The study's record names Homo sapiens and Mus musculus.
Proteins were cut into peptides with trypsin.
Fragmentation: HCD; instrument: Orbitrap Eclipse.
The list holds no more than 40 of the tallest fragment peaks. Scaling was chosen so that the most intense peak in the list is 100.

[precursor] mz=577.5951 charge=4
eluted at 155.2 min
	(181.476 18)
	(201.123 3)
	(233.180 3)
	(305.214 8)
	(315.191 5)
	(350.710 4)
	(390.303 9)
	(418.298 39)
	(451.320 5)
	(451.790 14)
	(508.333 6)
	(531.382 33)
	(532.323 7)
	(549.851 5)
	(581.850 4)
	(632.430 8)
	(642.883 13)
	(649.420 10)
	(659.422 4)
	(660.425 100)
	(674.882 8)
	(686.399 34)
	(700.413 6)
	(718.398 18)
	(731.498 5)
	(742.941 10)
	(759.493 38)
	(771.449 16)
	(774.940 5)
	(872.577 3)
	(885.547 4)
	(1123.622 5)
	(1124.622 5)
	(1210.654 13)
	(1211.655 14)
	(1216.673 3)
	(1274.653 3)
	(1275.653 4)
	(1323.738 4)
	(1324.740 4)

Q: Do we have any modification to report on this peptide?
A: The answer is yes: a TMTpro tag on the N-terminus, oxidation on M9 and a TMTpro tag on K15.

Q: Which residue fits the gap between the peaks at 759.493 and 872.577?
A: Peak-to-peak difference 113.084; matches leucine or isoleucine (L/I), residue mass 113.084.

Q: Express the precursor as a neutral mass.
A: 2306.351 Da. Working: subtract the proton mass 1.00728 from the m/z, then multiply by 4.

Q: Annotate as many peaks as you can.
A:
| m/z | ion |
|---|---|
| 451.320 | y1 +K[TMTpro] |
| 649.420 | y3 +PT |
| 451.790 | y5++ +PR |
| 508.333 | y6++ +L |
| 581.850 | y7++ +M[Oxidation] |
| 674.882 | y9++ +GE |
| 718.398 | y10++ +S |
| 774.940 | y11++ +L |
| 418.298 | b1 +[TMTpro]-L |
| 531.382 | b2 +L |
| 660.425 | b3 +E |
| 759.493 | b4 +V |
| 872.577 | b5 +L |
| 885.547 | y5-NH3 |
| 549.851 | y7-CH4SO++ |
| 642.883 | y9-CH4SO++ |
| 686.399 | y10-CH4SO++ |
| 742.941 | y11-CH4SO++ |
| 390.303 | a1 |
| 632.430 | a3 |
| 731.498 | a4 |
| 201.123 | internal LS |
| 305.214 | cleaved tag |

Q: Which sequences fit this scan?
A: {"[TMTpro]-LLEVLSGEM[Oxidation]LPRPTK[TMTpro]": "secure"}

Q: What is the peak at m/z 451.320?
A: m/z 451.320 corresponds to y1, i.e. the last residue (K), charge 1+.